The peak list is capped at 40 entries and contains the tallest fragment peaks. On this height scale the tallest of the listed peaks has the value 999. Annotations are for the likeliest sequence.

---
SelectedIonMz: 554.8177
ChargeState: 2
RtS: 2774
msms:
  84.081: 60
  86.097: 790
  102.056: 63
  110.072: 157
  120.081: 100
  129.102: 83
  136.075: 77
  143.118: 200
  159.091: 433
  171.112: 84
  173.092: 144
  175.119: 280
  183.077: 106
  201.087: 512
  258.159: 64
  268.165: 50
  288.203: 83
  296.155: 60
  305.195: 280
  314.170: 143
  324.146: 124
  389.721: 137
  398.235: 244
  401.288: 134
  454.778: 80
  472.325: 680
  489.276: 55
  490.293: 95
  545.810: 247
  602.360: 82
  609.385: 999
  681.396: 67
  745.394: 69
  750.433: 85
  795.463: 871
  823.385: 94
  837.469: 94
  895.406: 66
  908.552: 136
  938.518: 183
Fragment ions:
| m/z | ion |
|---|---|
| 175.119 | y1 +R |
| 288.203 | y2 +I |
| 401.288 | y3 +I |
| 472.325 | y4 +A |
| 609.385 | y5 +H |
| 305.195 | y5++ |
| 795.463 | y6 +W |
| 398.235 | y6++ |
| 908.552 | y7 +I |
| 454.778 | y7++ |
| 490.293 | y8++ +A |
| 201.087 | b2 +EA |
| 314.170 | b3 +I |
| 389.721 | y6-NH3++ |
| 183.077 | b2-H2O |
| 102.056 | a1 |
| 173.092 | a2 |
| 545.810 | parent-H2O++ |
| 324.146 | internal WH |
| 86.097 | L/I immonium |
| 110.072 | H immonium |
| 159.091 | W immonium |
Match: EAIWHAIIR - 0.99
Mods: none; Chemical formula: C52H81N15O12; Calculated monoisotopic mass: 1107.6189 Da; Precursor mass error: +1.7 ppm; Share of listed intensity explained: 81%; Backbone bonds with an ion: 8 of 8; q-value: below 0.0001; Protein: Sulfate adenylyltransferase (MET3, A0A8S8ZFK8); Taxon: Sordaria macrospora; Order not shown by the fragments: none

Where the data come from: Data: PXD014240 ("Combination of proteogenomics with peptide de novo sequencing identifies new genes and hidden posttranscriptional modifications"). The biological source of the sample is Sordaria macrospora. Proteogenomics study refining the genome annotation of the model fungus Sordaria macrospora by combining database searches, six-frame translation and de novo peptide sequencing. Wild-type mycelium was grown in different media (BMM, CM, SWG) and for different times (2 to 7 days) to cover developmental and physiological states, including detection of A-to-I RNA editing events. Sample conditions: strain: R19027 (wild type); genotype: wild type; genome: PRJNA391581; material: mycelium; time: 7 days; medium: BMM liquid medium; method: trypsin digestion, pH 8. The proteins had been digested by trypsin.